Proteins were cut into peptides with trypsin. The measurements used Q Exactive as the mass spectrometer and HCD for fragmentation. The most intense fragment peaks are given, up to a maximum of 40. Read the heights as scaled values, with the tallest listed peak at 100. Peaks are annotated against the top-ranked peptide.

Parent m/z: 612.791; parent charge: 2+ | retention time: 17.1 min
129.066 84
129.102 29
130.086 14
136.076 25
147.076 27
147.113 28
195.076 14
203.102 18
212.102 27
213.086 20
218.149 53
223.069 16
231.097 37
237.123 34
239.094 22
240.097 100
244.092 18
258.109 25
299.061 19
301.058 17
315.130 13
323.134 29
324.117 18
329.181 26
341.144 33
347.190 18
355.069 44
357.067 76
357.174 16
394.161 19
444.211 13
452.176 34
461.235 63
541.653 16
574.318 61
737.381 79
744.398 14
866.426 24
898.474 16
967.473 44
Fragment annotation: b2-H2O (240.097); y6 (737.381); y4 (461.235); y5 (574.318); y2 (218.149); y8 (967.473); internal TE (231.097); b3-H2O (341.144); y1-H2O (129.102); y1 (147.113); y3-H2O (329.181); Y immonium (136.076); b2 (258.109); y7 (866.426); internal TE-H2O (213.086); internal TEY (394.161); internal NE (244.092); y3 (347.190); internal TE-CO (203.102); internal LNE (357.174); y1-NH3 (130.086); y4-NH3 (444.211); internal NEA (315.130)
Possible peptides:
1. EQTEYLNEAK: firm
PTMs: none
Chemical formula: C52H81N13O21
Matched intensity: 60%
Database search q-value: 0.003
Termini: one end was not made by the enzyme